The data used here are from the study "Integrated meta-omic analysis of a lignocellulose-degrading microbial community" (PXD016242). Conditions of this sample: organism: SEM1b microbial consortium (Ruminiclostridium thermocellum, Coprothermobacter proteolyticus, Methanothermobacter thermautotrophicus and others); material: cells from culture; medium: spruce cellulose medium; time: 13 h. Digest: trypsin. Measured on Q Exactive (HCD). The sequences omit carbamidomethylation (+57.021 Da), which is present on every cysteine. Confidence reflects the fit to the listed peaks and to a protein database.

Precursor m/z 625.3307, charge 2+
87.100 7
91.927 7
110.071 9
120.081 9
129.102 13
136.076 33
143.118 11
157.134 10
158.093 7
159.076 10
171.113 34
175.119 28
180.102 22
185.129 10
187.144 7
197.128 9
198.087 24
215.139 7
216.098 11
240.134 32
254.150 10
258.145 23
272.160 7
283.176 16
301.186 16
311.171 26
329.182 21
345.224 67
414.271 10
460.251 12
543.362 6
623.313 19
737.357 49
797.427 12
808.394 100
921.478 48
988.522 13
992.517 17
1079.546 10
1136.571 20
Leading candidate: LGSALANYDGLR, 99%
Chemical formula: C54H88N16O18 | Precursor mass error: +0.5 ppm | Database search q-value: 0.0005 | Order not fixed by the main ion series: G10-L11
Marked peaks: 136.08 (imm. Y), 143.12 (a2), 157.13 (internal AL-CO), 158.09 (y1-NH3), 159.08 (internal SA), 171.11 (b2), 175.12 (y1), 185.13 (internal AL), 198.09 (internal GSA-H2O), 216.10 (internal GSA), 240.13 (b3-H2O), 254.15 (internal SAL-H2O), 258.15 (b3), 272.16 (internal SAL), 301.19 (a4), 311.17 (b4-H2O), 329.18 (b4), 345.22 (y3), 460.25 (y4), 623.31 (y5), 737.36 (y6), 808.39 (y7), 921.48 (y8), 992.52 (y9), 1079.55 (y10), 1136.57 (y11)